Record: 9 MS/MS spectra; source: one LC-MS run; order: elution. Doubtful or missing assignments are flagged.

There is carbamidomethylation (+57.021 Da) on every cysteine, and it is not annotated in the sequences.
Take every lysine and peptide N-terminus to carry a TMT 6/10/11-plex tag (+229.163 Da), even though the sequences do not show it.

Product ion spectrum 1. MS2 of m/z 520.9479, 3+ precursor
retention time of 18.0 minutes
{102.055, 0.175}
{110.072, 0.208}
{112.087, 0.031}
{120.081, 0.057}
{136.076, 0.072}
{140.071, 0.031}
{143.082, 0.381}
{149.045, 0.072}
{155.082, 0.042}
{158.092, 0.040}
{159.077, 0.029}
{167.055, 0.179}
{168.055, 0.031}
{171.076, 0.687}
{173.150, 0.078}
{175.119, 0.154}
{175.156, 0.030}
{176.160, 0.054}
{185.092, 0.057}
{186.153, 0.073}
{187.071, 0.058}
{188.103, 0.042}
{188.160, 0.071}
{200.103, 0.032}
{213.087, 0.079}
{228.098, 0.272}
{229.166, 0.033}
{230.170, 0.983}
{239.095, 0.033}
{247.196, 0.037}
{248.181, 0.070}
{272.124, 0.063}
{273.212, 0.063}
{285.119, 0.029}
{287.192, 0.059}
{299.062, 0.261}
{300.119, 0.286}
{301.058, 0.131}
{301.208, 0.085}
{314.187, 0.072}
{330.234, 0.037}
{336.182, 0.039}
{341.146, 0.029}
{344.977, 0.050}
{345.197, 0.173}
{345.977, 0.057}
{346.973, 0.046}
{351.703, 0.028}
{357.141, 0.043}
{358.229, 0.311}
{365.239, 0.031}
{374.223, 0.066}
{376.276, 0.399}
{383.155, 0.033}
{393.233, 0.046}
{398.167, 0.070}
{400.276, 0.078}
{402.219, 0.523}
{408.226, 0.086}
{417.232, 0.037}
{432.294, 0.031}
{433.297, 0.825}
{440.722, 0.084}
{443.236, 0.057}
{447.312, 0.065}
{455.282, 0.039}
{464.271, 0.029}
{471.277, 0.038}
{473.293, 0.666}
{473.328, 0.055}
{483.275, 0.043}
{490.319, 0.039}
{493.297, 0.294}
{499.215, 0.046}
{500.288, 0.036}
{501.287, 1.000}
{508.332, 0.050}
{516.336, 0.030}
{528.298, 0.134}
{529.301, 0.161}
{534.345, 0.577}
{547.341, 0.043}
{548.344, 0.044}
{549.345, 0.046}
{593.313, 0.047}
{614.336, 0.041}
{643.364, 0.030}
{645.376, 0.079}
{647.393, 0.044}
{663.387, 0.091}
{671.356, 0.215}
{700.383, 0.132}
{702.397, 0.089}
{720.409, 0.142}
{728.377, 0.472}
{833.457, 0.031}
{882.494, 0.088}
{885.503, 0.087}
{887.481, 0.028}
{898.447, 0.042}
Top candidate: DGVP[+15.9949]GGP[+15.9949]GETGK
Confidence: 90%
Alternatives: none
Calculated mass: 1559.8197 Da
Mass error: +1.4 ppm
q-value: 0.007
Fragment annotation:
b(3) 501.287
cleaved tag 230.170
y(2) 433.297
P[+15.9949]G internal 171.076
a(3) 473.293
y(3) 534.345
b(2) 402.219
b(6) 728.377
y(1) 376.276
P[+15.9949]G-CO internal 143.082
P[+15.9949]GE internal 300.119
P[+15.9949]GG internal 228.098
b(5) 671.356
Imm-E 102.055
b(1) 345.197
y(5) 720.409
a(6) 700.383
y(4) 663.387
y(5)-H2O 702.397
y(6)-H2O^2 408.226
y(4)-H2O 645.376
P[+15.9949]GGP[+15.9949]G internal 398.167
a(2) 374.223
GE internal 187.071
GP[+15.9949]GE internal 357.141
b(3)-H2O 483.275
b(8) 898.447
b(4) 614.336
y(6)^2 417.232
y(6) 833.457
y(3)-H2O 516.336
a(5) 643.364
GGP[+15.9949]G internal 285.119
P[+15.9949]GGP[+15.9949] internal 341.146
TG internal 159.077
y(5)-H2O^2 351.703

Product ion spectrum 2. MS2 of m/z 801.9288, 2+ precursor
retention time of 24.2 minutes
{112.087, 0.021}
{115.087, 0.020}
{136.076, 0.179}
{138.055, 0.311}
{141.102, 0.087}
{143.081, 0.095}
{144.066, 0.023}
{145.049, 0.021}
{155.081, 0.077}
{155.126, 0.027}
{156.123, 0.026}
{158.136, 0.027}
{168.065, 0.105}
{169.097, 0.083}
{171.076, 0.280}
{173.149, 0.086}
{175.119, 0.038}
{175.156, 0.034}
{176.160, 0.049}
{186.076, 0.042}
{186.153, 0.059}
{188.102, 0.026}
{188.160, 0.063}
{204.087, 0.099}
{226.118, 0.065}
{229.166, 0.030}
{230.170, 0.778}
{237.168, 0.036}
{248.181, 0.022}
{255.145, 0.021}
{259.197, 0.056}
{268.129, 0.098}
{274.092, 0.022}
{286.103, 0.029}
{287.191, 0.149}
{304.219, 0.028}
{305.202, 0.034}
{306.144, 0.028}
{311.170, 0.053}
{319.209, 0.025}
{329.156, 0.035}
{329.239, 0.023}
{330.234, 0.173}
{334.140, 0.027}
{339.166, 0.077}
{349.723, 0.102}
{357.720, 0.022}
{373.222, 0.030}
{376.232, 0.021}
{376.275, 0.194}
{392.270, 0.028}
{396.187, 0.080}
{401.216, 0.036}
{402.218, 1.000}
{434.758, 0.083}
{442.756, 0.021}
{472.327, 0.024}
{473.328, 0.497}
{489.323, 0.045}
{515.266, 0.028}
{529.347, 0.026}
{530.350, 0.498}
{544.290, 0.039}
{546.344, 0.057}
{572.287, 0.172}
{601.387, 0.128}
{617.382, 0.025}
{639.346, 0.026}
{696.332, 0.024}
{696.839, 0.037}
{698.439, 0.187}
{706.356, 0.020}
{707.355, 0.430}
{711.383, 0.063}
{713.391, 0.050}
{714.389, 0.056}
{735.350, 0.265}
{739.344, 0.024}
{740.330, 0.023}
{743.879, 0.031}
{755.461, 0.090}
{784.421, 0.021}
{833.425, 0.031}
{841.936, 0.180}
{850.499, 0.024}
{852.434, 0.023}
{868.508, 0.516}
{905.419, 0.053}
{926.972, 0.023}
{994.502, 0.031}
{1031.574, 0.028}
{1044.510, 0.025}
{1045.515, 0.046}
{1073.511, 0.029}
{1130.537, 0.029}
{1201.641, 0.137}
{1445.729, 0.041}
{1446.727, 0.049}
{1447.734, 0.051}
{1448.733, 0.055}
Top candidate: GDP[+15.9949]GYP[+15.9949]GPAGPK
Confidence: 90%
Alternatives: none
Calculated mass: 1601.8455 Da
Mass error: -1.5 ppm
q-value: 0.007
Fragment annotation:
b(2) 402.218
cleaved tag 230.170
y(7) 868.508
y(3) 530.350
y(2) 473.328
a(5) 707.355
P[+15.9949]G internal 171.076
b(5) 735.350
y(1) 376.275
y(5) 698.439
Imm-Y 136.076
b(4) 572.287
b(1) 287.191
y(10) 1201.641
y(4) 601.387
P[+15.9949]GP internal 268.129
P[+15.9949]G-CO internal 143.081
y(6) 755.461
PA-CO internal 141.102
PA internal 169.097
y(7)^2 434.758
P[+15.9949]GPAG internal 396.187
GP internal 155.081
P[+15.9949]GPA internal 339.166
GPA internal 226.118
a(1) 259.197
b(7) 905.419
a(9) 1045.515
a(4) 544.290
b(10) 1130.537
DP[+15.9949]G internal 286.103
b(9) 1073.511
y(8) 1031.574
b(3) 515.266
P[+15.9949]GY internal 334.140

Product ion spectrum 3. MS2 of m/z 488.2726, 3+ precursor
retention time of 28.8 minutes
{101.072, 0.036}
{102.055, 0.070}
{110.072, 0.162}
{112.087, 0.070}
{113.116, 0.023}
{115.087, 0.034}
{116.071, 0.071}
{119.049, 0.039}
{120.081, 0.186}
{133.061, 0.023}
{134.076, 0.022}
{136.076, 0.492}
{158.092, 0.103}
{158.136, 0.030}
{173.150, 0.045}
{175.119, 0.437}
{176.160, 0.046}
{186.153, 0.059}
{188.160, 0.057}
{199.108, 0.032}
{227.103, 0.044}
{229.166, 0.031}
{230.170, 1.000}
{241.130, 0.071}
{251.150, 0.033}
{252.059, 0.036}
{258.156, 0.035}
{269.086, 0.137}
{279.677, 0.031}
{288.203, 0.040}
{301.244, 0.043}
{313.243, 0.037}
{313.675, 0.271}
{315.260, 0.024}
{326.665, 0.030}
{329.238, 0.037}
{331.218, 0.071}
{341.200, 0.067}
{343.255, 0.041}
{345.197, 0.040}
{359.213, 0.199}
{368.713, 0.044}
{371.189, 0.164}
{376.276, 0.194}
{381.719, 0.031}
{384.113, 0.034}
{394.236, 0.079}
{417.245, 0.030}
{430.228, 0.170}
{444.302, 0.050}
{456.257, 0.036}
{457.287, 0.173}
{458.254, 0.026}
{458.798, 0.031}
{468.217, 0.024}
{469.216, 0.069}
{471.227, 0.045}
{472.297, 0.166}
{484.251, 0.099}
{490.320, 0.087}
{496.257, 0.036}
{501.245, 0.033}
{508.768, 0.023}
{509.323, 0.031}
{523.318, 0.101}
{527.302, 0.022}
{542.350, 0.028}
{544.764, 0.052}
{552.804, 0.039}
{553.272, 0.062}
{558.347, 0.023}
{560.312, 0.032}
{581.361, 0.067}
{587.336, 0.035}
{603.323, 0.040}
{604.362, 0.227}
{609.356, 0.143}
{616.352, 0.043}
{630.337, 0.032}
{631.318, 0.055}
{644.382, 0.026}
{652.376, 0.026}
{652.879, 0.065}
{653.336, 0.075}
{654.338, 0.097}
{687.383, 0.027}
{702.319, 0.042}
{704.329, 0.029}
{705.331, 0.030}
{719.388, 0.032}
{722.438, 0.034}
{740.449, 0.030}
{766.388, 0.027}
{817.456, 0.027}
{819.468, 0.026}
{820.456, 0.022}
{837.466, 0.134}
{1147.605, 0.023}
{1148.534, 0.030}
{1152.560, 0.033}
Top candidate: ELHLDNNK with a sodium ion in place of a proton (+21.982 Da) (unlocalised)
Confidence: 90%
Alternatives: none
Fragment annotation:
cleaved tag 230.170
y(3) 604.362
b(1) 359.213
y(1) 376.276
b(5)^2 430.228
b(2) 472.297
y(4)^2 371.189
Imm-H 110.072
b(3) 609.356
y(2) 490.320
a(1) 331.218
Imm-E 102.055
a(3) 581.361
a(2) 444.302
y(7)^2 552.804
y(6)^2 496.257
y(3)-NH3 587.336
b(4) 722.438
LHLD[+21.9819] internal 501.245

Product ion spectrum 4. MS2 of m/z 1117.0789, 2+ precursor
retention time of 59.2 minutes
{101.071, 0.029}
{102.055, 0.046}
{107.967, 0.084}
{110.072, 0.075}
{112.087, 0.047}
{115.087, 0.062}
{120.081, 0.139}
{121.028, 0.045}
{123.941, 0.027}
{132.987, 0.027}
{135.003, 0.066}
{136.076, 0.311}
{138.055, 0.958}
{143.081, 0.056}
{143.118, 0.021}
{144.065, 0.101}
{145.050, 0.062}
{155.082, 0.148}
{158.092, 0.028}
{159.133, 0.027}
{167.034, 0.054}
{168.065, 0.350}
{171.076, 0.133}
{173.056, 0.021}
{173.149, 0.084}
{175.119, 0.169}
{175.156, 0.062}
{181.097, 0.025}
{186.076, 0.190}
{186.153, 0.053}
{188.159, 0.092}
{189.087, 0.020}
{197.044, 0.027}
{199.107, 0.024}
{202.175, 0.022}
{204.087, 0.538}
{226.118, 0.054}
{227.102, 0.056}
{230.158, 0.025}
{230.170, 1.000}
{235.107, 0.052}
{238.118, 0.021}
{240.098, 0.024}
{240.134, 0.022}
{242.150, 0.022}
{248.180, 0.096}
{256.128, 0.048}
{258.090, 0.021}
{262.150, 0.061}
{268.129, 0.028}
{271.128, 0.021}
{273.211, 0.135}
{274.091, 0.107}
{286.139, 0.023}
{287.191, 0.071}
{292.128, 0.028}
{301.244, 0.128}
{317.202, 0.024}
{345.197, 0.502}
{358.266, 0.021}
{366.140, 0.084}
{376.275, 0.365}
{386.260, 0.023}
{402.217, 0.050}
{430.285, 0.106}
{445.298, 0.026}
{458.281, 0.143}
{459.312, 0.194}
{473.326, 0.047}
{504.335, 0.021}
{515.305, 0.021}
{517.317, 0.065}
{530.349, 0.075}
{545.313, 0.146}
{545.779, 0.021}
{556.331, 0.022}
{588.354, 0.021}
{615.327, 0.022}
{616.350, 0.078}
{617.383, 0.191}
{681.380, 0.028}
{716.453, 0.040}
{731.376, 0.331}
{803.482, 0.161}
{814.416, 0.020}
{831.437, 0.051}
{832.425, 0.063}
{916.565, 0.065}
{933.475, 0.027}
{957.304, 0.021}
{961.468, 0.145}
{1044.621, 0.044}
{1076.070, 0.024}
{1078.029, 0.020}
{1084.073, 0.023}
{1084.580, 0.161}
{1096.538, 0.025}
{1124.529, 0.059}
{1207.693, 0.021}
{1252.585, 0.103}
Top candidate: DLSADTEYQISVSAM[+15.9949]K picked at isotope +1
Confidence: 99%
Alternatives: none
Calculated mass: 2231.1397 Da
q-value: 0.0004
Fragment annotation:
cleaved tag 230.170
b(1) 345.197
y(1) 376.275
b(5) 731.376
Imm-Y 136.076
y(2)-CH4SO 459.312
y(4)-CH4SO 617.383
prec-CH4SO^2 1084.580
y(6)-CH4SO 803.482
b(3) 545.313
b(7) 961.468
b(2) 458.281
a(2) 430.285
b(9) 1252.585
b(4) 616.350
y(3)-CH4SO 530.349
a(3) 517.317
y(7)-CH4SO 916.565
b(6) 832.425
b(8) 1124.529
Imm-E 102.055
y(8)-CH4SO 1044.621
y(5)-CH4SO 716.453
Imm-Q 101.071
y(4) 681.380
a(7) 933.475
a(8) 1096.538
a(1) 317.202
a(4) 588.354
y(1)-H2O 358.266
y(9)-CH4SO 1207.693
b(6)-H2O 814.416

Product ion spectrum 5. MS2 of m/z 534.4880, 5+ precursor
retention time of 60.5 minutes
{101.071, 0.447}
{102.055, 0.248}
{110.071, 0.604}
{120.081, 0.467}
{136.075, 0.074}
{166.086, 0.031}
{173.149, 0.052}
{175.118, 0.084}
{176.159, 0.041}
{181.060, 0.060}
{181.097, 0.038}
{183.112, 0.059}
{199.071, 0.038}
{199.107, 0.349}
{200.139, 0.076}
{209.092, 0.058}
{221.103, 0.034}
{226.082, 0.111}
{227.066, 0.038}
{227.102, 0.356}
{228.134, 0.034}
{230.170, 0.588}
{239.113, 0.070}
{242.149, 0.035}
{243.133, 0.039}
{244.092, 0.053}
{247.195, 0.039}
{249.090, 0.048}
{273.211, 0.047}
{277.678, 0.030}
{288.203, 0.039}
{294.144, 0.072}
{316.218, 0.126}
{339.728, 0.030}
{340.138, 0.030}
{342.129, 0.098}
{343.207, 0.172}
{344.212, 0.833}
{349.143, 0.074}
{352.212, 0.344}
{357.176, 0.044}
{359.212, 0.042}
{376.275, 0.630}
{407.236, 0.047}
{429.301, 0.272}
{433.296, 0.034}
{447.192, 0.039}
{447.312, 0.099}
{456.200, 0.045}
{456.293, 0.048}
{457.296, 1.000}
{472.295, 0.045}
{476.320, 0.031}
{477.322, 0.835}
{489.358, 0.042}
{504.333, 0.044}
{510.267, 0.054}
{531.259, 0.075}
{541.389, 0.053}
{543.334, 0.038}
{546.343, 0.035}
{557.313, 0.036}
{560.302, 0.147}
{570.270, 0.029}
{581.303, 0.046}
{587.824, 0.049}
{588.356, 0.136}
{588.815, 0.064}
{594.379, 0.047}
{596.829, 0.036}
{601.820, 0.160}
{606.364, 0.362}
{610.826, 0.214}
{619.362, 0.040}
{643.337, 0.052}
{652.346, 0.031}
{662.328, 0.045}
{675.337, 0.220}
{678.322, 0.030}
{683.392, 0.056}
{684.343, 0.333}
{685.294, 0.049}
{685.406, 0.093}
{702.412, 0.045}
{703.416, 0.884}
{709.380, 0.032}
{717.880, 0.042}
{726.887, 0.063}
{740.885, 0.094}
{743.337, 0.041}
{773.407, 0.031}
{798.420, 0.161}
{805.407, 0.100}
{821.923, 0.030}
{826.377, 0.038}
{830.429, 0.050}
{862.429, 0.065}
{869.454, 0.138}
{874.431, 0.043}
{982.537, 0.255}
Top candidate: NLPEDAIHTM[+15.9949]IENLQPETK picked at isotope +1
Confidence: 99%
Alternatives: none
Calculated mass: 2666.3991 Da
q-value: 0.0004
Fragment annotation:
b(2) 457.296
y(4) 703.416
y(2) 477.322
b(1) 344.212
y(1) 376.275
Imm-H 110.071
cleaved tag 230.170
Imm-Q 101.071
y(3) 606.364
PE internal 227.102
PE-CO internal 199.107
y(4)^2 352.212
b(10)^2 684.343
a(2) 429.301
b(7) 982.537
Imm-E 102.055
b(10)-H2O^2 675.337
b(9)^2 610.826
y(4)-H2O^2 343.207
b(5) 798.420
b(9)-H2O^2 601.820
b(8)^2 560.302
b(6) 869.454
y(3)-H2O 588.356
a(1) 316.218
EN-H2O internal 226.082
b(12)^2 805.407
PED internal 342.129
b(11)^2 740.885
y(4)-H2O 685.406
NL-CO internal 200.139
HT internal 239.113
b(13)^2 862.429
PE-H2O internal 209.092
b(4) 683.392
EN internal 244.092
TM[+15.9949] internal 249.090
y(5)-H2O^2 407.236
IEN internal 357.176
IE internal 243.133
LQ internal 242.149
NL internal 228.134
HT-H2O internal 221.103

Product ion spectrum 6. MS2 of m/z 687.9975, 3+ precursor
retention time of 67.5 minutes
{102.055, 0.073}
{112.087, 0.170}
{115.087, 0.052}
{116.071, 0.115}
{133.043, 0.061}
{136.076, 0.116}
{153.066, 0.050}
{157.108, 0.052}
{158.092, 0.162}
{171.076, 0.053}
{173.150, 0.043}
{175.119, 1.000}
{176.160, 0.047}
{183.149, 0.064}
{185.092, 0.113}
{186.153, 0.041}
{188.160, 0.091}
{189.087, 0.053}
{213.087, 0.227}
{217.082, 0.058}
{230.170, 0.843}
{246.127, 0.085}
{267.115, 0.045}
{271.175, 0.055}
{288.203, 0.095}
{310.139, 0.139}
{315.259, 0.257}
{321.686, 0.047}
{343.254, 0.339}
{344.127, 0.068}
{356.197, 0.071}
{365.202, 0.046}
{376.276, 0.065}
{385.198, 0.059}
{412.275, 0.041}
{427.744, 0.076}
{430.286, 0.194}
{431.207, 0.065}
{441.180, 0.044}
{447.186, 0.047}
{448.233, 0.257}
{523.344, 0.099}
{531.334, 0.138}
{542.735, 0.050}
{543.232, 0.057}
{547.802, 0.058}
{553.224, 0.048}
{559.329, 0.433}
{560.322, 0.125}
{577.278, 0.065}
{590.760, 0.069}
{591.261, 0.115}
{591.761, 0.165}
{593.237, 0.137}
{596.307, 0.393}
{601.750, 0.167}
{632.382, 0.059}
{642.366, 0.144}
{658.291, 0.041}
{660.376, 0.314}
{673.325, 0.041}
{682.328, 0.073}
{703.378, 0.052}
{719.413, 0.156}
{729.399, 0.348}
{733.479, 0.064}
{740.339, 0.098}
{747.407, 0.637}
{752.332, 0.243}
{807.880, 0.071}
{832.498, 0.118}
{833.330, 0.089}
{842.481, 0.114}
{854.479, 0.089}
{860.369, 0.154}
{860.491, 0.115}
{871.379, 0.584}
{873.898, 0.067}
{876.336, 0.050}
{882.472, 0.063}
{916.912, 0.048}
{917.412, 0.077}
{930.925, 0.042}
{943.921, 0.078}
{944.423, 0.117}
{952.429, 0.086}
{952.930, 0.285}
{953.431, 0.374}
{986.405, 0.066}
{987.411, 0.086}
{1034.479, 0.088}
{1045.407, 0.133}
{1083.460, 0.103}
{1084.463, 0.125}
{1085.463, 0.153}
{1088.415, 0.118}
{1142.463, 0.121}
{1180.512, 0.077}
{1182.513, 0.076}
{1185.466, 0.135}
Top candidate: unassigned

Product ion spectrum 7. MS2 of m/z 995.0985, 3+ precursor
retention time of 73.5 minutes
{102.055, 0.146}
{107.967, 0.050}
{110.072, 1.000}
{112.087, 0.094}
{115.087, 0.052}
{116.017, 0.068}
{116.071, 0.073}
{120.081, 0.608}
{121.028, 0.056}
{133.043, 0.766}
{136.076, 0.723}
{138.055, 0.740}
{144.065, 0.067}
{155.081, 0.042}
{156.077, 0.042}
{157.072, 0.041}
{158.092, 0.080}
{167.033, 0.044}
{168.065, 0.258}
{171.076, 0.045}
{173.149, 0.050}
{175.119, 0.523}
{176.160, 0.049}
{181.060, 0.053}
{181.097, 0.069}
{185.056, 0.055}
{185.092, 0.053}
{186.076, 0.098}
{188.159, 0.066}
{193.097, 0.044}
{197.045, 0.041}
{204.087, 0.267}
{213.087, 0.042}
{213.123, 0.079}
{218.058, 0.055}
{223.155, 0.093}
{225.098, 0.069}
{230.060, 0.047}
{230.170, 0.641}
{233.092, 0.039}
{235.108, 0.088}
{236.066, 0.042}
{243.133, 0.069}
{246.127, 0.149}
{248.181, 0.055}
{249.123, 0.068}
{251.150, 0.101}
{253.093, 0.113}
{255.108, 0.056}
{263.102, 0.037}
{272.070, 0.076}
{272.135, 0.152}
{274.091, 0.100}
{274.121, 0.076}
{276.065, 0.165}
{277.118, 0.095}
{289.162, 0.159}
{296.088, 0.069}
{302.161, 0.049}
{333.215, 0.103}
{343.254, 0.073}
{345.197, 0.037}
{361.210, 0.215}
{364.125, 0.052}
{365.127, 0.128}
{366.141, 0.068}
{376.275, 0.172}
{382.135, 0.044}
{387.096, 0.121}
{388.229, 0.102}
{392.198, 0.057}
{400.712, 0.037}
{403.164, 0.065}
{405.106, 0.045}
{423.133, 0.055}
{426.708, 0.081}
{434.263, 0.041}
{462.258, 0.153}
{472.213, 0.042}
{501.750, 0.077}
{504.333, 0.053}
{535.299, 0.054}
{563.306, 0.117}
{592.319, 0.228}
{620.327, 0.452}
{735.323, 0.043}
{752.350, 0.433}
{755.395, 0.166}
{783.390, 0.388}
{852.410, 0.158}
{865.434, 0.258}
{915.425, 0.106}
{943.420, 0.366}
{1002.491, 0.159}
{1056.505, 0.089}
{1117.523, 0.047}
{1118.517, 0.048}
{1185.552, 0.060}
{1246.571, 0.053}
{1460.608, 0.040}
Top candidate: MTTGYCIECDFEEN[+0.9840]HLCGFVNR picked at isotope +1
Confidence: 90%
Alternatives: none
Calculated mass: 2981.2655 Da
Fragment annotation:
Imm-H 110.072
Imm-C(cam) 133.043
Imm-Y 136.076
cleaved tag 230.170
Imm-F 120.081
y(1) 175.119
b(4) 620.327
y(6) 752.350
b(5) 783.390
b(6) 943.420
y(7) 865.434
y(5) 592.319
b(1) 361.210
a(5) 755.395
CD internal 276.065
y(8) 1002.491
y(2) 289.162
b(2) 462.258
y(2)-NH3 272.135
CI-CO internal 246.127
Imm-E 102.055
CGF internal 365.127
ECD-H2O internal 387.096
b(3) 563.306
N[+0.9840]H internal 253.093
a(6) 915.425
a(1) 333.215
y(3) 388.229
HL internal 251.150
FE internal 277.118
Imm-R-NH3 112.087
HL-CO internal 223.155
b(7) 1056.505
DF-CO internal 235.108
y(1)-NH3 158.092
y(8)^2 501.750
CI internal 274.121
IE internal 243.133
N[+0.9840]H-CO internal 225.098
FE-CO internal 249.123
CIE internal 403.164
b(8) 1185.552
CDF internal 423.133
CG internal 218.058
y(4) 535.299
y(10) 1246.571
EN[+0.9840]H-H2O internal 364.125
y(9) isotope 1118.517
y(9) 1117.523
ECD internal 405.106
EN[+0.9840]H internal 382.135
y(6)-NH3 735.323
a(2) 434.263
b(10) 1460.608
DF internal 263.102

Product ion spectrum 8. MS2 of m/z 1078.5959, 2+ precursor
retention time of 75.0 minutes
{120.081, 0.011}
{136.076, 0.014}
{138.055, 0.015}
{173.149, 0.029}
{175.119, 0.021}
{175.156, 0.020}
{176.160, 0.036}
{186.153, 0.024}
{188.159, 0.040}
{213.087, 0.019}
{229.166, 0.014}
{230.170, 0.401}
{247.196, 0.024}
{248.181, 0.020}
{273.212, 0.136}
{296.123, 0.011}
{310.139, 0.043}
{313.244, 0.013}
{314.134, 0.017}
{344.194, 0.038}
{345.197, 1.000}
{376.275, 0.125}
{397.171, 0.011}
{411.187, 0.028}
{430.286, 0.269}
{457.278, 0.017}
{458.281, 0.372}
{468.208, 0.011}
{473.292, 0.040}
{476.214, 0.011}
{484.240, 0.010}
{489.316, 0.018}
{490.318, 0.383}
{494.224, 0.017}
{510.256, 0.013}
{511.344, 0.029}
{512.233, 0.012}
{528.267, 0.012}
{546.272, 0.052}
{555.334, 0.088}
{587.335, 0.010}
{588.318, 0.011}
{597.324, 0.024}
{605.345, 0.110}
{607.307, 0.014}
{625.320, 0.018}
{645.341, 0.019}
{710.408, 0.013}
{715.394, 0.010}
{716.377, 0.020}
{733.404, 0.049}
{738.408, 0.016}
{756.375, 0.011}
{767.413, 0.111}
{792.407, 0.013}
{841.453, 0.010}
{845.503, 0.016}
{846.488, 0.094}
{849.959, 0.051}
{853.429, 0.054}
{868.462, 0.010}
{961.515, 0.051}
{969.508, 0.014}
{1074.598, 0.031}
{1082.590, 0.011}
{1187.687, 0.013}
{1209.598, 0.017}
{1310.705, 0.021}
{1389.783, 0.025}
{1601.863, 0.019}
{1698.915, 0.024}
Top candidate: DLPPDTTLLDLQN[+0.9840]NK
Confidence: 99%
Alternatives: none
Calculated mass: 2155.1778 Da
Mass error: -0.3 ppm
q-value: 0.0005
Fragment annotation:
b(1) 345.197
cleaved tag 230.170
y(2) 490.318
b(2) 458.281
a(2) 430.286
y(1) 376.275
b(5) 767.413
y(3) 605.345
y(5) 846.488
b(3) 555.334
y(13)^2 849.959
y(6) 961.515
y(4) 733.404
PPD internal 310.139
y(2)-NH3 473.292
y(7) 1074.598
PPDT internal 411.187
y(10) 1389.783
y(13) 1698.915
b(10) 1310.705
y(4)-NH3 716.377
y(12) 1601.863
PD internal 213.087
PPDTTL internal 625.320
PDT internal 314.134
b(7) 969.508
y(8) 1187.687
PDTTL internal 528.267
PPDTT internal 512.233
b(8) 1082.590
y(3)-NH3 588.318
PDT-H2O internal 296.123
y(4)-H2O 715.394
y(3)-H2O 587.335
b(6) 868.462
y(13)-NH3^2 841.453

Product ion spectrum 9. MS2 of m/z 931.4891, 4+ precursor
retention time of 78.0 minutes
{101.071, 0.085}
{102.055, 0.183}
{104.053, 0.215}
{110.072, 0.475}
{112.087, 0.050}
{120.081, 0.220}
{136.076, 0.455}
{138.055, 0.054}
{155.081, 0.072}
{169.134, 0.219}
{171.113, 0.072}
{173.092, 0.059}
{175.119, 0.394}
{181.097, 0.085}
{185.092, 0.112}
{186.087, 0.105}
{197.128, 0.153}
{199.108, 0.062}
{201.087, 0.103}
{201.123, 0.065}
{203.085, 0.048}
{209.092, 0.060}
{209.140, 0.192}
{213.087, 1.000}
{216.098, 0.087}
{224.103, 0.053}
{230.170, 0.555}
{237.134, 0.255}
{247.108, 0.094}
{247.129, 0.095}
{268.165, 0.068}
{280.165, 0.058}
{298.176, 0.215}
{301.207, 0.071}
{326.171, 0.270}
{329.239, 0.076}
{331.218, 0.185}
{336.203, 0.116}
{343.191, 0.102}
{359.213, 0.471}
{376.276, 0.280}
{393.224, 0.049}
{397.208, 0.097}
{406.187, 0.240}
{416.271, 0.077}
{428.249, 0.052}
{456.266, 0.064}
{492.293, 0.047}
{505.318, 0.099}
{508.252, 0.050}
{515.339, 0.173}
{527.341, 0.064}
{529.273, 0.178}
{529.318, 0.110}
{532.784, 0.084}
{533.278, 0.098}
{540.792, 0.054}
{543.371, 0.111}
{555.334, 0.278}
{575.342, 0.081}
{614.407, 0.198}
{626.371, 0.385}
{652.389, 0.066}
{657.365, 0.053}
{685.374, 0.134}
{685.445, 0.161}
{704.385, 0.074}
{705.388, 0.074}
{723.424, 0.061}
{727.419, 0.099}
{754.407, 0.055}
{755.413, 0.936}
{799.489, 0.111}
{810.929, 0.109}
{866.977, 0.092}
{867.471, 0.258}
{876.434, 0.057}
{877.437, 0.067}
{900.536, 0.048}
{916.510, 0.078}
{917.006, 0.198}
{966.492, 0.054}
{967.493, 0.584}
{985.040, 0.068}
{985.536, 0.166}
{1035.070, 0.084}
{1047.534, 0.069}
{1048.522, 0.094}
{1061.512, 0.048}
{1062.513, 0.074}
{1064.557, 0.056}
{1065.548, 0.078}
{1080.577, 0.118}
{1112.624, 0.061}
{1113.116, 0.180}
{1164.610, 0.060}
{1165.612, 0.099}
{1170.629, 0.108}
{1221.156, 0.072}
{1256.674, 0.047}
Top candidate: EPVAEPDIMATN[+0.9840]GVVHVITNVLQPPAN[+0.9840]RPQER
Confidence: 99%
Alternatives: none
Calculated mass: 3721.9300 Da
Mass error: -0.7 ppm
Fragment annotation:
PD internal 213.087
b(5) 755.413
b(7) 967.493
cleaved tag 230.170
Imm-H 110.072
b(1) 359.213
y(1) 175.119
b(4) 626.371
b(3) 555.334
PDI internal 326.171
y(15)^2 867.471
VH internal 237.134
PV-CO internal 169.134
Imm-M 104.053
y(16)^2 917.006
VH-CO internal 209.140
a(1) 331.218
Imm-E 102.055
y(20)^2 1113.116
y(4) 529.273
y(17)^2 985.536
PV internal 197.128
y(5) 685.374
b(8) 1080.577
VVH internal 336.203
PD-CO internal 185.092
y(14)^2 810.929
y(21)^2 1170.629
AE internal 201.087
y(5)^2 343.191
a(5) 727.419
y(9)^2 533.278
PVAE internal 397.208
y(9)-NH3 1048.522
TN internal 216.098
Imm-Q 101.071
y(18)^2 1035.070
y(9) 1065.548
VA internal 171.113
y(22)^2 1221.156
AT-H2O internal 155.081
y(9)-H2O 1047.534
PVA internal 268.165
b(2) 456.266
a(3) 527.341
AT internal 173.092
y(17)^3 657.365
VITN internal 428.249
Imm-R-NH3 112.087
GVVH internal 393.224
MA internal 203.085
y(23)^2 1256.674

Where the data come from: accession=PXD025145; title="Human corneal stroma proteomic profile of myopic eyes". Origin (species): Homo sapiens. Digestion protease: trypsin. Setup: Q Exactive, HCD.